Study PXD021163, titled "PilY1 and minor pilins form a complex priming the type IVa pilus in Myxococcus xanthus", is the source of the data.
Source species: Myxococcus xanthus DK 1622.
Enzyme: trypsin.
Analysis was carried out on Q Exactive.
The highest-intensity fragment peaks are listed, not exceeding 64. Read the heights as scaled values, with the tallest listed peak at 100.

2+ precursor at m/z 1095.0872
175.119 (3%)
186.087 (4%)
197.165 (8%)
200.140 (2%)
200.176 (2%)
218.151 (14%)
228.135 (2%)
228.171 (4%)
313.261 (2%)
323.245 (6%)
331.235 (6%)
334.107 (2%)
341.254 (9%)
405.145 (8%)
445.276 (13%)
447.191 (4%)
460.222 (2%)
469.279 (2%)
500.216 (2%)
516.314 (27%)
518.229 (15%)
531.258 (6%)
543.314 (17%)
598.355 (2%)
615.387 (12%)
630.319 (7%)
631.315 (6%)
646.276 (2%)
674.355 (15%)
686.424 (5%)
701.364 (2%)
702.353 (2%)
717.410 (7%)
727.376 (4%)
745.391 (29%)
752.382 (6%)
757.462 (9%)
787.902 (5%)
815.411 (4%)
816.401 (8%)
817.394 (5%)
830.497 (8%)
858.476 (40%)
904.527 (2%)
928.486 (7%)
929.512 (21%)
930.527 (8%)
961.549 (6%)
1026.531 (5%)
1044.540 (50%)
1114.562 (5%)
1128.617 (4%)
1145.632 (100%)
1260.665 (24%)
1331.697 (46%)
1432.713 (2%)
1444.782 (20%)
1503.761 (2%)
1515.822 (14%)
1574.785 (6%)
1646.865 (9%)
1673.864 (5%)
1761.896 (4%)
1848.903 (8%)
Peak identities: 218.151 [y2], 331.235 [y3], 445.276 [y4], 516.314 [y5], 615.387 [y6], 686.424 [y7], 757.462 [y8], 904.527 [y9], 961.549 [y10], 1145.632 [y12], 1260.665 [y13], 1331.697 [y14], 1444.782 [y15], 1515.822 [y16], 1646.865 [y17], 1761.896 [y18], 1848.903 [y19], 228.171 [b2], 341.254 [b3], 543.314 [b5], 674.355 [b6], 745.391 [b7], 858.476 [b8], 929.512 [b9], 1044.540 [b10], 1432.713 [b14], 1503.761 [b15], 752.382 [b15^2+], 1574.785 [b16], 787.902 [b16^2+], 1673.864 [b17], 200.140 [y2-H2O], 598.355 [y6-NH3], 1128.617 [y12-NH3], 815.411 [y17-NH3^2+], 323.245 [b3-H2O], 727.376 [b7-H2O], 1026.531 [b10-H2O], 200.176 [a2], 313.261 [a3], 186.087 [internal AN], 228.135 [internal NI], 334.107 [internal SDM], 405.145 [internal SDMA], 447.191 [internal LSDM], 460.222 [internal PSGFA], 531.258 [internal PSGFAA]
Leading candidate: KVLSDMAIADPSGFAAVANIAK
Probability: 99%
Molecular formula: C97H161N25O30S
Precursor error: +1.7 ppm
Share of listed intensity explained: 86%
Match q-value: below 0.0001
From protein: Large ribosomal subunit protein bL20 (rplT, Q1D6E1)
Location: 92-113